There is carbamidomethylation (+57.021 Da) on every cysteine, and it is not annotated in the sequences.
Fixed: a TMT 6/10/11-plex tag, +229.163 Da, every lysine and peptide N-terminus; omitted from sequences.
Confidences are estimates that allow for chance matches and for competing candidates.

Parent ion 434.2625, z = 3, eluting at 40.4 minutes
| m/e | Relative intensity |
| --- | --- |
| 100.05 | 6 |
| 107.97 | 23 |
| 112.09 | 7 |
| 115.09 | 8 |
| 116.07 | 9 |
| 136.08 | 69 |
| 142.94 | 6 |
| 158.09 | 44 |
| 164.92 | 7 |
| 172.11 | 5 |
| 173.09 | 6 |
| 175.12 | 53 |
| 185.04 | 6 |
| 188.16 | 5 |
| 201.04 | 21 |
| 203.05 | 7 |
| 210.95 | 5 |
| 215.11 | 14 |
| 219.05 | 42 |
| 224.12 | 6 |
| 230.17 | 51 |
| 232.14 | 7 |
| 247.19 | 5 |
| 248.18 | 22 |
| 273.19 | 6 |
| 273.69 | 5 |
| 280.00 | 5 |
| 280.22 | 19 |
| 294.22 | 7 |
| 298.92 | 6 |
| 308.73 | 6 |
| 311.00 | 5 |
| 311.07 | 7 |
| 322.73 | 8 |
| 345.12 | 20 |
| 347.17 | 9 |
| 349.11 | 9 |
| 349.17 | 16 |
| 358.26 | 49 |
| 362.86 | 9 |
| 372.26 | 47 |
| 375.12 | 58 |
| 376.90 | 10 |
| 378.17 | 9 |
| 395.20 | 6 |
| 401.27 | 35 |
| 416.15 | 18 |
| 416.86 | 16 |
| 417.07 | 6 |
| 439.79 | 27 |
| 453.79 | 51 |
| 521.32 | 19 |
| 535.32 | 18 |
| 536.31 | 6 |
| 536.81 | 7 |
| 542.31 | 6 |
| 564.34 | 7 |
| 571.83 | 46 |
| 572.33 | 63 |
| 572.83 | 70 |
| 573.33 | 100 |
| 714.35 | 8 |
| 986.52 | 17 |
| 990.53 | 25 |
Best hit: KGVYYGR
How sure: 0.99
Lower-ranked matches: none found
Molecular formula: C55[13C]8H99N13[15N]2O14
Monoisotopic mass: 1299.7705 Da
Mass error: -3.7 ppm
Matched intensity: 32%
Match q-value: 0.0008
Protein match: Ribosomal oxygenase 2 (Riox2, Q8CD15)
Location: 92-98
Organism: Mus musculus
Precursor neutral mass: 1299.766 Da
What each peak is: 112.09 = Imm-R-NH3, 136.08 = Imm-Y, 158.09 = y(1)-NH3, 175.12 = y(1), 215.11 = y(2)-NH3, 230.17 = whole tag, 232.14 = y(2), 294.22 = b(1) 2+, 322.73 = b(2) 2+, 349.17 = y(6)-NH3 2+, 372.26 = b(3) 2+, 378.17 = y(3)-NH3, 395.20 = y(3), 453.79 = b(4) 2+, 535.32 = b(5) 2+, 714.35 = y(6)

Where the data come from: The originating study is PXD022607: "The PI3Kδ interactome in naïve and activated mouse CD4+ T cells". Sample from Mus musculus. The sample: material: CD4+ T cell blasts; extract: streptavidin affinity purification; mixed: p110δ-AviTag vs control pull-down, unstimulated vs TCR-stimulated. Digestion protease: trypsin. Fragmentation by HCD; spectra measured on Q Exactive Plus.